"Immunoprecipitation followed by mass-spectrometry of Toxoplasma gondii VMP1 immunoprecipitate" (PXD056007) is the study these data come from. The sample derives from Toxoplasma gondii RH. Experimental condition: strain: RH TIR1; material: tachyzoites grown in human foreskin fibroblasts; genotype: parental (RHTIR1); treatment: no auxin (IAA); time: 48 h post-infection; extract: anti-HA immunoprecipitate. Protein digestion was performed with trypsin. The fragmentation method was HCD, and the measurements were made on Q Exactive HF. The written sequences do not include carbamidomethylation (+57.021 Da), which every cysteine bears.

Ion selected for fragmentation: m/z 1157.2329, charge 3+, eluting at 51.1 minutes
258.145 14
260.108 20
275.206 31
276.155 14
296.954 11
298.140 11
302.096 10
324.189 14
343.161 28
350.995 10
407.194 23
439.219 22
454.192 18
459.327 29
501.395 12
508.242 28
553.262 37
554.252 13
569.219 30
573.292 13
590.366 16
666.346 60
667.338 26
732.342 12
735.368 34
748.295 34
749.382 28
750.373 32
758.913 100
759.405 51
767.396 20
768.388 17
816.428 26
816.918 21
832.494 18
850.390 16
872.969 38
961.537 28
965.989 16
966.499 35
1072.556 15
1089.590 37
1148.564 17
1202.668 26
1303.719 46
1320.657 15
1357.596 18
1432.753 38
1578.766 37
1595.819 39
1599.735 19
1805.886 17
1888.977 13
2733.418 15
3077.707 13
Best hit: [Gln->pyro-Glu]-QVLDNLTMEKSDLEM[Oxidation]QYETLQEELMALKK
Confidence: 0.90
Alternative assignments: [Gln->pyro-Glu]-QVLDNLTM[Oxidation]EKSDLEMQYETLQEELMALKK 0.10
Too few site-determining ions to place the modification firmly.
Modified residues: cyclisation to pyroglutamate on the N-terminus and oxidation on M15; Elemental formula: C149H245N35O53S3; Theoretical neutral mass: 3468.6714 Da; Precursor mass error: +1.6 ppm; Explained intensity: 45%; Cleavages seen: 17 of 28; Protein match: Keratin, type I cytoskeletal 9 (KRT9, P35527); Residues: 262-290; Measured neutral mass: 3468.677 Da
Fragment matches (first sequence): 258.145 is internal-EK, 275.206 is y2, 324.189 is b3, 343.161 is internal-LDN, 439.219 is b4, 459.327 is y4, 553.262 is b5, 590.366 is y5, 666.346 is b6, 749.382 is b7-H2O, 750.373 is b7-NH3, 767.396 is b7, 832.494 is y7, 961.537 is y8, 1072.556 is y9-NH3, 1089.590 is y9, 1202.668 is y10, 1303.719 is y11, 1357.596 is b12, 1432.753 is y12, 1595.819 is y13, 1599.735 is b14